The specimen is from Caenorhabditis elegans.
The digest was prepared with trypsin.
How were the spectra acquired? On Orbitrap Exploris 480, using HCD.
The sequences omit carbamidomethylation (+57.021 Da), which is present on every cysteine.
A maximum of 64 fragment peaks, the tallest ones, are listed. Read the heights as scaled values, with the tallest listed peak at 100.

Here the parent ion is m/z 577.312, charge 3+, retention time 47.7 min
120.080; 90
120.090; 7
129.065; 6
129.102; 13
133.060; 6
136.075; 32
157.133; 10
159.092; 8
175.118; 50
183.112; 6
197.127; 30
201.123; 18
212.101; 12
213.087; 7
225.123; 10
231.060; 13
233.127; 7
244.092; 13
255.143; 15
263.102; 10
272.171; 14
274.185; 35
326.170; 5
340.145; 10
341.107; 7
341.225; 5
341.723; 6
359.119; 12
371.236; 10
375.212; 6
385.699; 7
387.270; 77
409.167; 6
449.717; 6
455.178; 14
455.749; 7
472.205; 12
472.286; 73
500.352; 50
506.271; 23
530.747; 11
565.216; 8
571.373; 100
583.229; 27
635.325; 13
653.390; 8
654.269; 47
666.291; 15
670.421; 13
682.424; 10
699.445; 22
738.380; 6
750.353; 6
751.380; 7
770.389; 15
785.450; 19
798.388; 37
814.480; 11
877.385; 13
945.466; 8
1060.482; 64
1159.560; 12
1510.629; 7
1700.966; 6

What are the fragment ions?
- y1 +R, 175.118
- y2 +P, 272.171
- y3 +V, 371.236
- y4 +T, 472.286
- y6 +VV, 670.421
- y7 +D, 785.450
- b3 +FAR, 375.212
- b5 +PY, 635.325
- b6 +Y, 798.388
- b7 +F, 945.466
- b8 +D, 1060.482
- b8++, 530.747
- b9 +V, 1159.560
- y2-NH3, 255.143
- y6-NH3, 653.390
- a6, 770.389
- imm. F, 120.080
- imm. Y, 136.075

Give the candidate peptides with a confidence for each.
FARPYYFDVVTVPR [90%]

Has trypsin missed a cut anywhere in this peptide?
No.

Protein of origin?
Microtubule-associated protein homolog maph-1.1 (maph-1.1, P91859), residues 754 to 767 (not unique: other genes encoding it, 2).

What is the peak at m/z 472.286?
That's y4 at m/z 472.286, in other words the last 4 residues (TVPR), charge 1+.